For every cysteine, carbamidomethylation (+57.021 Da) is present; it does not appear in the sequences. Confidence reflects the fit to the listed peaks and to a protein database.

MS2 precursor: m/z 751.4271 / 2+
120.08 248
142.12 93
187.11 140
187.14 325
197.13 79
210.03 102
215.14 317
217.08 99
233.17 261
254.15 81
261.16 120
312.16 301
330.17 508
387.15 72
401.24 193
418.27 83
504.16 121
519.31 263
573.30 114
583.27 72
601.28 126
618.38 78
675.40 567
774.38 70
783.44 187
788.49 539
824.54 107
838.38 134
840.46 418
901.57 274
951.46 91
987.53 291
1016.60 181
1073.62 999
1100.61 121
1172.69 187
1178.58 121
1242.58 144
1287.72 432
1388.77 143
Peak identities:
ion	m/z
a2	187.14
b2-18	197.13
b2	215.14
int. TD	217.08
b3-18	312.16
b3	330.17
int. DVGD	387.15
y4-17	401.24
y4	418.27
y5	519.31
b6-18	583.27
b6	601.28
y6	618.38
y7	675.40
y8	788.49
y9	901.57
y10	1016.60
y11	1073.62
y12	1172.69
y13	1287.72
y14	1388.77
Call: ITDVGDILGVTGTLK - 0.99
Modifications: none | Elemental formula: C66H116N16O23 | Calculated monoisotopic mass: 1500.8399 Da | Share of listed intensity explained: 66% | Protein: Lysine--tRNA ligase (lysS, P73443) | Residues: 115-129 | Measured neutral mass: 1500.840 Da | Residues the ladder does not order: G12-K15

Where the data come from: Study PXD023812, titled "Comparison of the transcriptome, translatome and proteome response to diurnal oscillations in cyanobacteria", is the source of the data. The material is from Synechocystis sp. PCC 6803 substr. GT-I. Peptides were generated by digestion with trypsin. Note that the data were acquired on Q Exactive HF with HCD fragmentation.